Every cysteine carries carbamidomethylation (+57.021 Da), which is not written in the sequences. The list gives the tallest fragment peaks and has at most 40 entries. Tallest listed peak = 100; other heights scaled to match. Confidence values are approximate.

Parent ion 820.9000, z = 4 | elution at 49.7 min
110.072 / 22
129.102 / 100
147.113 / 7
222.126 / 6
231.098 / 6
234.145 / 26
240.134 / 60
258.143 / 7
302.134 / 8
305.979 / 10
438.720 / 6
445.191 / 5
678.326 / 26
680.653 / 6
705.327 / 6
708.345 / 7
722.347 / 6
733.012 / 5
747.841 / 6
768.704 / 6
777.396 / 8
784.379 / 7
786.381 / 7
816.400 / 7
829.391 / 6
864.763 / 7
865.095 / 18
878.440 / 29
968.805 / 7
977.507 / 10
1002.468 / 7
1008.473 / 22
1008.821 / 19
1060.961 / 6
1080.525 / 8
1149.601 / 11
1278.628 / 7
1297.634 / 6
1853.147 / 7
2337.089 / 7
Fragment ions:
  147.113 y1+ +K
  234.145 y2+ +S
  678.326 y6+
  777.396 y7+ +V
  878.440 y8+ +T
  977.507 y9+ +V
  1149.601 y11+ +TA
  1278.628 y12+ +E
  708.345 y13++ +H
  864.763 y23+++
  258.143 b2+ +EK
  747.841 b13++
  129.102 y1-H2O+
  240.134 b2-H2O+
  816.400 precursor-NH3++++
  231.098 int(TE)
  302.134 int(TEA)
  445.191 int(VSEE)
  110.072 imm. H
  865.095 y23+++ M+1
Leading candidate: EKTEAEPTHVNEEKLEHETAVTVSEEVSK isolated at M+1
Confidence: medium, 70%
Next best: EKTEAEPTHVN(deam)EEKLEHETAVTVSEEVSK [very low, 15%]
Species: Homo sapiens | Precursor neutral mass: 3279.571 Da (M+1 peak)

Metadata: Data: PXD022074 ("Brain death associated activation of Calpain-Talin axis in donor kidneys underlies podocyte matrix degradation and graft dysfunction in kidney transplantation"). Origin (species): Homo sapiens. Recorded for this sample: run type: fraction series; material: kidney cortex biopsy, pooled; fraction: gel slice 03. Enzyme used for proteolysis: trypsin. MS instrument: Q Exactive HF.